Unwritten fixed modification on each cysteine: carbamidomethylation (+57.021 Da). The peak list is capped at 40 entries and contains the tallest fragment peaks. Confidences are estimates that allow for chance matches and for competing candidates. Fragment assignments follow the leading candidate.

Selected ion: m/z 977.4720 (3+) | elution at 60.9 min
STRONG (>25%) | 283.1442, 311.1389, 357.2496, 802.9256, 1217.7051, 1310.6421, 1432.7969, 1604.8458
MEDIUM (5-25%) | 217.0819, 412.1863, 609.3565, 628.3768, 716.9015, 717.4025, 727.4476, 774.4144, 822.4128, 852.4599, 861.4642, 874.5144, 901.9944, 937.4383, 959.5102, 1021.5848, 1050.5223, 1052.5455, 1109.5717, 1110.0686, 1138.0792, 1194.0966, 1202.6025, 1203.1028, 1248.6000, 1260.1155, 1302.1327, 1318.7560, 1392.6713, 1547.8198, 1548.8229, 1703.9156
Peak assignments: 217.0819 TD internal; 283.1442 a2; 311.1389 b2; 357.2496 y3; 412.1863 b3; 609.3565 y10++; 628.3768 y5; 716.9015 y12++; 717.4025 y12++ isotope; 727.4476 y6; 774.4144 y13++; 802.9256 y14++; 852.4599 y15++; 874.5144 y7; 901.9944 y16++; 959.5102 y17++; 1021.5848 y8; 1052.5455 y18++; 1109.5717 y19++; 1110.0686 y19++ isotope; 1138.0792 y20++; 1194.0966 y21-NH3++; 1202.6025 y21++; 1203.1028 y21++ isotope; 1217.7051 y10; 1260.1155 y22++; 1302.1327 y23-NH3++; 1310.6421 y23++; 1318.7560 y11; 1432.7969 y12; 1547.8198 y13; 1548.8229 y13 isotope; 1604.8458 y14; 1703.9156 y15
Leading candidate: FYTDEGNWDVVGN(+0.98)NTPVFFVRDPLK (0.98)
Modified residues: deamidation on N13
Error: +0.6 ppm
Matched intensity: 94%
Bond coverage: 19 of 24
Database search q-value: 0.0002
Protein match: Catalase (katE1, Q0K737)
Location: 116-140
Precursor neutral mass: 2929.394 Da
Order not fixed by the main ion series: F1-Y2, P16-V17, R21-D22, P23-K25

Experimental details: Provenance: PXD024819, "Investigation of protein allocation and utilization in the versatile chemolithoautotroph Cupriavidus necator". Sample from Cupriavidus necator H16. Conditions of this sample: strain: H16 (DSM 428); genome: GCA_000009285.2; material: whole cells; setting: chemostat steady state; medium: minimal medium, ammonium limitation (fructose carbon source); dilution rate: 0.25 per hour. Enzymatic digestion was performed using trypsin. Instrument: Q Exactive HF, HCD.